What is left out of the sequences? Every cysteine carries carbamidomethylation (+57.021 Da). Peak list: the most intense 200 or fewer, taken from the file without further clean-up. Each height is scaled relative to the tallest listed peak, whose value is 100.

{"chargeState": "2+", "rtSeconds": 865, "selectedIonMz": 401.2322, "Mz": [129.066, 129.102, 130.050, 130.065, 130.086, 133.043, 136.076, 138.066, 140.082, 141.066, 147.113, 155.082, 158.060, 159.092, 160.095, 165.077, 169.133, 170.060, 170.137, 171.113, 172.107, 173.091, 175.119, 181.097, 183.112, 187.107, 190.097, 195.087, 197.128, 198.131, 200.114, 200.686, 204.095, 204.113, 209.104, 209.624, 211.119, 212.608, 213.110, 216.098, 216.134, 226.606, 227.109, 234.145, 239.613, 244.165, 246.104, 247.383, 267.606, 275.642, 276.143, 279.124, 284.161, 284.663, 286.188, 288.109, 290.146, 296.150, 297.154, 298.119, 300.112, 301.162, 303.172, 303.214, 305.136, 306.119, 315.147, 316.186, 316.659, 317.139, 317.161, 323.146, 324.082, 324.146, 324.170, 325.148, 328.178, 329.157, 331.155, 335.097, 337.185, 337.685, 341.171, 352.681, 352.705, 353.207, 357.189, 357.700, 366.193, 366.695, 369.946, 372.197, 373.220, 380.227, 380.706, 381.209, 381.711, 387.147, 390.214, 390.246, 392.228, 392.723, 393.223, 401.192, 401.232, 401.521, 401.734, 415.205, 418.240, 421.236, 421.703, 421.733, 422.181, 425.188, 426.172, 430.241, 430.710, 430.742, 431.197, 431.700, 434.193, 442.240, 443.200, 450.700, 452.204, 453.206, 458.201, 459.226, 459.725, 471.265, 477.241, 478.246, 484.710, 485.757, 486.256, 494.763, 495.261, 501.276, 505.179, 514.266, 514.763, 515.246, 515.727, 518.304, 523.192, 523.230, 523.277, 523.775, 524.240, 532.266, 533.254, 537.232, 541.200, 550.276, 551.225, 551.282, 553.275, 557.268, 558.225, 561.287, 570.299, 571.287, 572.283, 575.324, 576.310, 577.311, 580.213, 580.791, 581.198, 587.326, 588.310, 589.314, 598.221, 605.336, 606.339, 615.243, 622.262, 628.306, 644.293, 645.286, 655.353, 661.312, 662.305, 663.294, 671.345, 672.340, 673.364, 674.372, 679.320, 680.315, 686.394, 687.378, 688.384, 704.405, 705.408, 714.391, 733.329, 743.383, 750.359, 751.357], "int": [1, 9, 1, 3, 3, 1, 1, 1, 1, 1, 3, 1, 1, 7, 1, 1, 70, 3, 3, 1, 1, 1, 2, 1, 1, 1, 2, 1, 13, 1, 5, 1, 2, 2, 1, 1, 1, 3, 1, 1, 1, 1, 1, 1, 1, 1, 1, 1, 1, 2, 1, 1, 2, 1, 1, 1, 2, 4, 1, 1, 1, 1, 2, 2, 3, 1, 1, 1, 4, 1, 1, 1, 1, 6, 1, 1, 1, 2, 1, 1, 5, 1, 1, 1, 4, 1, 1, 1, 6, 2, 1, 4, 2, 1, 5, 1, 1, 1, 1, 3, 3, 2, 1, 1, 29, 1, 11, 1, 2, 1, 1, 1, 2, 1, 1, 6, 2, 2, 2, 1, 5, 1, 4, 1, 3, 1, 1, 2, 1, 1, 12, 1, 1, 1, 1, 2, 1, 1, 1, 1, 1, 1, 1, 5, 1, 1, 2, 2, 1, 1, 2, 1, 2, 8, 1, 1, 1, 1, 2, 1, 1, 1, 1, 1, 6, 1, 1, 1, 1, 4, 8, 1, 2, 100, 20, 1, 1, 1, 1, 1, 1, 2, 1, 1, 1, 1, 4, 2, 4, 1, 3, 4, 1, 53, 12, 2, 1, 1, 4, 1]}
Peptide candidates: {"PVSQRSK": "very strong"}
Modified residues: none | Error: -0.8 ppm | Neutral mass: 800.450 Da | Specificity: one end was not made by the enzyme
Matched peaks:
- 129.102: y1-H2O+
- 130.086: y1-NH3+
- 147.113: y1+
- 169.133: a2+
- 170.137: a2+ M+1
- 187.107: internal VS
- 197.128: b2+
- 198.131: b2+ M+1
- 216.098: internal SQ
- 216.134: y2-H2O+
- 234.145: y2+
- 284.161: b3+
- 303.172: y5++
- 328.178: b6++
- 352.705: y6++
- 353.207: y6++ M+1
- 372.197: internal SQR
- 373.220: y3-NH3+
- 390.246: y3+
- 392.228: precursor-H2O++
- 392.723: precursor-NH3++
- 393.223: precursor-NH3++ M+1
- 401.232: precursor++
- 401.734: precursor++ M+1
- 471.265: internal VSQR
- 501.276: y4-NH3+
- 518.304: y4+
- 587.326: y5-H2O+
- 588.310: y5-NH3+
- 589.314: y5-NH3+ M+1
- 605.336: y5+
- 606.339: y5+ M+1
- 655.353: b6+
- 686.394: y6-H2O+
- 687.378: y6-NH3+
- 688.384: y6-NH3+ M+1
- 704.405: y6+
- 705.408: y6+ M+1

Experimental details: This sample is of Trichoplusia ni origin. Conditions of this sample: strain: High Five cells; material: purified recombinant human UBR4/KCMF1/CALM1 complex with copurified insect proteins; extract: HisTrap affinity and size-exclusion purification. The peptides result from digestion with trypsin. Note that the data were acquired on Orbitrap Exploris 480 with HCD fragmentation.